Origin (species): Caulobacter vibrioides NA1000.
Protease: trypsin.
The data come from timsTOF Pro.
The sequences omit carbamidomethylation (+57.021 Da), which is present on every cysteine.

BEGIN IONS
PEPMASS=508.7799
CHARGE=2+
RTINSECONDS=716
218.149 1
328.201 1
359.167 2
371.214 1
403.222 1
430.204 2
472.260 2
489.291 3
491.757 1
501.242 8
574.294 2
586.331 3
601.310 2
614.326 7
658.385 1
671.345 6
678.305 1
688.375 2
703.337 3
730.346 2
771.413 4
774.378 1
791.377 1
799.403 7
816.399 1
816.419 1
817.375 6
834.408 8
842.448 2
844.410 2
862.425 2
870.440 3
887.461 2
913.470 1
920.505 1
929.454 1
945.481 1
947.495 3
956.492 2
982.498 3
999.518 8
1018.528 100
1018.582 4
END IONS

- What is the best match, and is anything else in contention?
  * RSDAALGQAK (prob. 0.99)

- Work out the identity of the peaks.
  b5 (501.242), b8 (799.403), b6 (614.326), b7 (671.345), a8 (771.413), b9 (870.440), a6 (586.331), b3 (359.167), a9 (842.448), b4 (430.204), y7 (658.385), y2 (218.149)
Probable second peptide in the scan: KAIEAAEQR (2+, m/z 508.28): y5 (574.294), y6 (703.337), y7 (816.419), y8 (887.461)